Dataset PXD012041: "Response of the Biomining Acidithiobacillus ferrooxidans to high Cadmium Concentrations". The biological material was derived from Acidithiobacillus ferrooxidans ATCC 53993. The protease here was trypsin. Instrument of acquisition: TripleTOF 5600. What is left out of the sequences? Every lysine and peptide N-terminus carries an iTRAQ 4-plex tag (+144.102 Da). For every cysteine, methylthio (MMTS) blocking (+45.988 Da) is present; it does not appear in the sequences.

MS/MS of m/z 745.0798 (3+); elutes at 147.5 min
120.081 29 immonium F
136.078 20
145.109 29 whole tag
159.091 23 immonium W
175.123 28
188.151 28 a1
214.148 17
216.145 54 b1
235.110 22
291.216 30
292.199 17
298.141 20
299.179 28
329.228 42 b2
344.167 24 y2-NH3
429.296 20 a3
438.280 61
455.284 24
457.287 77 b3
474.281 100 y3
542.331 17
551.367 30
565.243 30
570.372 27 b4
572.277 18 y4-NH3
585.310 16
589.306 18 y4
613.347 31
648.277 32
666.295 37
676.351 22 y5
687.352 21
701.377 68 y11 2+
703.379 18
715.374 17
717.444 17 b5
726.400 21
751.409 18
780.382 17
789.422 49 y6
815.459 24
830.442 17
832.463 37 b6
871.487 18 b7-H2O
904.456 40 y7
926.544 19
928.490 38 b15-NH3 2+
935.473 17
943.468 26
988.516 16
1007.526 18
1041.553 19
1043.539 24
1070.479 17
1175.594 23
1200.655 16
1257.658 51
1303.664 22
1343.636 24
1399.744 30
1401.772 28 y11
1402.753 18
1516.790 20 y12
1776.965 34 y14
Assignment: AIQLFDGPAKDISDLWR
Posterior probability: 99%
PTMs: only the fixed ones | Molecular formula: C97[13C]6H161N25[15N]2O28 | Calculated mass: 2232.2146 Da | Intensity explained: 47% | Backbone bonds with an ion: 11 of 16 | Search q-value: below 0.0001 | From protein: Ribulose bisphosphate carboxylase (DN052_15030, A0A2W1KBX3) | Species: Acidithiobacillus ferrooxidans | Precursor neutral mass: 2232.218 Da